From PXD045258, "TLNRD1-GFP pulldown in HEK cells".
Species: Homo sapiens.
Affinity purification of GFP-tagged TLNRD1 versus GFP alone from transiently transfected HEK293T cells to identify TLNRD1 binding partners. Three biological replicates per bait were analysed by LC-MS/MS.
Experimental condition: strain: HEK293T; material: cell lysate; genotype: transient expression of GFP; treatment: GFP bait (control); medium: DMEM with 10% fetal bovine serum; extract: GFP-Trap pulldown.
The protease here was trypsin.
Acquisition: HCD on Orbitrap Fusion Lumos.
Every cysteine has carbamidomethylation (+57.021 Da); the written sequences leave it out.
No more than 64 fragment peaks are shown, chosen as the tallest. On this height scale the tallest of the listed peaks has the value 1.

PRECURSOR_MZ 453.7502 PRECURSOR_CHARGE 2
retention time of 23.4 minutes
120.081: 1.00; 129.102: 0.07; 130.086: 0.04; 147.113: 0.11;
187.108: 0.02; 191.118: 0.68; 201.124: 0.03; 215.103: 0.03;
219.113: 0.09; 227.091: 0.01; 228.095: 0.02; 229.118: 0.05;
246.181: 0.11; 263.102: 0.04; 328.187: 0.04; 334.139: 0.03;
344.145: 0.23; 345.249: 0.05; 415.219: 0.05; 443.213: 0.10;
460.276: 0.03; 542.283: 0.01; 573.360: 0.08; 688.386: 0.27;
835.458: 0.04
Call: AFDLDVVK
Assignment confidence: 99%
Lower-ranked matches: none found
Modifications: none
Elemental formula: C42H67N9O13
Monoisotopic mass: 905.4858 Da
Bonds covered: 7 of 7
Protein match: Splicing factor 3A subunit 1 (SF3A1, Q15459)
Position in protein: 161-168
Species: Homo sapiens
Precursor neutral mass: 905.486 Da
Specificity: one end was not made by the enzyme
Order not shown by the fragments: none
Fragment matches: 120.081 -> F immonium; 129.102 -> y1-H2O; 130.086 -> y1-NH3; 147.113 -> y1; 187.108 -> internal DV-CO; 191.118 -> a2; 201.124 -> internal DL-CO; 215.103 -> internal DV; 219.113 -> b2; 229.118 -> internal DL; 246.181 -> y2; 263.102 -> internal FD; 328.187 -> internal LDV; 334.139 -> b3; 344.145 -> internal DLD; 345.249 -> y3; 443.213 -> internal DLDV; 460.276 -> y4; 573.360 -> y5; 688.386 -> y6; 835.458 -> y7